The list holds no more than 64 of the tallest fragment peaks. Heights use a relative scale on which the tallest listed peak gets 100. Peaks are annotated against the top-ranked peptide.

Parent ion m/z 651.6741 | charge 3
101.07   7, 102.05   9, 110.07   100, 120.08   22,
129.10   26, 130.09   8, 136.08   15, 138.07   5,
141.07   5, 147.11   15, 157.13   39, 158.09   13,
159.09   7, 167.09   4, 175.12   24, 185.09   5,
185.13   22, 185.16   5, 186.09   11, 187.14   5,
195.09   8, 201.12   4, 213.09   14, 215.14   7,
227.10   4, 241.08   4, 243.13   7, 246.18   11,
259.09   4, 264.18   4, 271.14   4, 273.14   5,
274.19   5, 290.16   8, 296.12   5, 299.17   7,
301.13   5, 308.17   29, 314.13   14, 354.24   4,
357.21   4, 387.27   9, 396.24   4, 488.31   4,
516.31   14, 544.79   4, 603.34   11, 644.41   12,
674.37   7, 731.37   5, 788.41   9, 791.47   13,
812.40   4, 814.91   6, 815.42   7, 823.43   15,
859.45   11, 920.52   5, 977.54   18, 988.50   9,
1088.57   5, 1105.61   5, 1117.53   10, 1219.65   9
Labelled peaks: y1 175.12 | y2 274.19 | y3 387.27 | y4 516.31 | y5 644.41 | y6 791.47 | y6^2+ 396.24 | y7 920.52 | y8 977.54 | y9 1105.61 | y10 1219.65 | y14^2+ 823.43 | b3 308.17 | y1-NH3 158.09 | y9-NH3 1088.57 | y9-NH3^2+ 544.79 | y14-NH3^2+ 814.91 | b3-H2O 290.16 | int. GH-CO 167.09 | int. PD-CO 185.09 | int. QG 186.09 | int. TL-CO 187.14 | int. GH 195.09 | int. PD 213.09 | int. TL 215.14 | int. EL 243.13 | int. PDT-H2O 296.12 | int. PDT 314.13 | immonium Q 101.07 | immonium E 102.05 | immonium H 110.07 | immonium F 120.08 | y14-NH3^2+ iso1 815.42
Peptide: LGHPDTLNQGEFKELVR [99%]
Molecular formula: C86H137N25O27
Error: -5.7 ppm
Matched intensity: 60%
Bond coverage: 11 of 16
Protein match: Protein S100-A9 (S100A9, P06702)
Taxon: Homo sapiens
Order not shown by the fragments: L1-H3, P4-L7

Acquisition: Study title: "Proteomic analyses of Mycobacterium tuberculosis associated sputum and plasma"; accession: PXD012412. Species in the dataset: Mycobacterium tuberculosis and Homo sapiens. The sample: extract: FASP tryptic digest. Digestion enzyme: trypsin. Fragmentation by HCD; spectra measured on Q Exactive.